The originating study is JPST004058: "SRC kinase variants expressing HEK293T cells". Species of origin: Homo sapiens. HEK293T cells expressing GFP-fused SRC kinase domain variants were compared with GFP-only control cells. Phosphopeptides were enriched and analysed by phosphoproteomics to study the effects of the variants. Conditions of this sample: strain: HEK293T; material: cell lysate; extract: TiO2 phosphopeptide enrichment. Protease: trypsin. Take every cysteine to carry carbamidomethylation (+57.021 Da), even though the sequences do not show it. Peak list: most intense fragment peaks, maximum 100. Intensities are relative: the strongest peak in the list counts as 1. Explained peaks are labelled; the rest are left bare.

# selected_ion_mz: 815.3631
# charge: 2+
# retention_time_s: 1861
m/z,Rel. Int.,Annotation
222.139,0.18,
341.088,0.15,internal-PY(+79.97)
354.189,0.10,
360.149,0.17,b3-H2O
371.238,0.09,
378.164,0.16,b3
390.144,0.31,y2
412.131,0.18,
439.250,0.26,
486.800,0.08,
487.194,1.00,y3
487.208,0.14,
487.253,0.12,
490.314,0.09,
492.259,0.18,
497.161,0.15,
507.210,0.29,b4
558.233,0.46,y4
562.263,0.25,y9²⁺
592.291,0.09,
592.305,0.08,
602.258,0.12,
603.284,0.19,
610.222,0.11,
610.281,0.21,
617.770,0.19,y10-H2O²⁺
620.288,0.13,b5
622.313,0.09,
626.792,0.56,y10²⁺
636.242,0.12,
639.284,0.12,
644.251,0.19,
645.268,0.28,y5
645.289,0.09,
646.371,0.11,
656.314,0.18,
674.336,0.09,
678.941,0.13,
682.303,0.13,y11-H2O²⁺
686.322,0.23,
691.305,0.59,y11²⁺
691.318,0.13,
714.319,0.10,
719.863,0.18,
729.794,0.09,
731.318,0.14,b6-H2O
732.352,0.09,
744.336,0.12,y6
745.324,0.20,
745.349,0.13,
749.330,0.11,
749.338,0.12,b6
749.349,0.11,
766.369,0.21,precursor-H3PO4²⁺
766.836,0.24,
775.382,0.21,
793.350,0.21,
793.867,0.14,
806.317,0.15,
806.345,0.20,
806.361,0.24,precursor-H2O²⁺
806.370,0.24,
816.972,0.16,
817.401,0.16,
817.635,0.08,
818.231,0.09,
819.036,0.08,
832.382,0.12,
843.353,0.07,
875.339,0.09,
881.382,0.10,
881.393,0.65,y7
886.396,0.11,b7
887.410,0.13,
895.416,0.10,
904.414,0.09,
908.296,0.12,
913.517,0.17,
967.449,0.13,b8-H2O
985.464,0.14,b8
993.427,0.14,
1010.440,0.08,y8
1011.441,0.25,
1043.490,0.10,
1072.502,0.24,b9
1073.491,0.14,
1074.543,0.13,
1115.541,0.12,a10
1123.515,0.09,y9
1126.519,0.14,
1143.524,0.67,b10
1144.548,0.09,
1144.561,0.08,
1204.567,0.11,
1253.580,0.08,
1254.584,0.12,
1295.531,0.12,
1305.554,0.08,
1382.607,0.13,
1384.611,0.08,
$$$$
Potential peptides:
- TFEELEHVSAPY(+79.97)K [0.99]
PTMs: phosphorylation on Y12
Chemical formula: C71H105N16O26P
Intensity explained: 45%
Bond coverage: 10 of 12
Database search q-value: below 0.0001
Stretches of unproven order: T1-F2, Y12-K13